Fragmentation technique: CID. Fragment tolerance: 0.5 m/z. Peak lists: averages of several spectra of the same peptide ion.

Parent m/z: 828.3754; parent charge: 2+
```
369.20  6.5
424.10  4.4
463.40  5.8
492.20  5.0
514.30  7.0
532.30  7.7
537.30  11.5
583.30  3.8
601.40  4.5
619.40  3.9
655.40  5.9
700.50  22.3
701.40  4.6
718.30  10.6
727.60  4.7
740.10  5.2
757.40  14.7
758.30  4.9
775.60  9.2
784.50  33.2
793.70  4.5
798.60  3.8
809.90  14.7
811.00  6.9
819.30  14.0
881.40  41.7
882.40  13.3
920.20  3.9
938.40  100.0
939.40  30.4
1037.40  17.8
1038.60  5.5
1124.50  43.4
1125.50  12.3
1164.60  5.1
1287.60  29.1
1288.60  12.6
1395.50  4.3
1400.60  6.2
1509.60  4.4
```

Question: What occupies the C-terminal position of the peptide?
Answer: K = lysine.

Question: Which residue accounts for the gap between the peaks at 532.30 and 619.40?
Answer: Delta = 87.10; match: serine (S) (residue mass 87.03).

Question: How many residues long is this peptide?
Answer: The peptide is 15 residues long.

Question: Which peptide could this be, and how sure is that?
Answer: SPALYSVGPEYDDDK
Conf.: 99%

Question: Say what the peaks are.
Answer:
- y4, 492.20
- y5, 655.40
- y6, 784.50
- y7, 881.40
- y8, 938.40
- y9, 1037.40
- y10, 1124.50
- y11, 1287.60
- y12, 1400.60
- b4, 369.20
- b5, 532.30
- b6, 619.40
- b7, 718.30
- b11, 1164.60
- b14, 1509.60
- b5-18, 514.30
- b6-18, 601.40
- b8-18, 757.40
- precursor-18(2+), 819.30
- b8-18 13C, 758.30
- y7 13C, 882.40
- y8 13C, 939.40
- y9 13C, 1038.60
- y10 13C, 1125.50
- y11 13C, 1288.60

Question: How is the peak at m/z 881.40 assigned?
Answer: The peak at m/z 881.40 is the ion y7, which here means the last 7 residues (PEYDDDK), charge 1+.

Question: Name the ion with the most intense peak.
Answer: The peak at m/z 938.40 is the ion y8, which here means the last 8 residues (GPEYDDDK), charge 1+.

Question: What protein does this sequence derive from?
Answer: Pre-mRNA-splicing factor brr2 (brr2, Q9UT24), residues 971 to 985.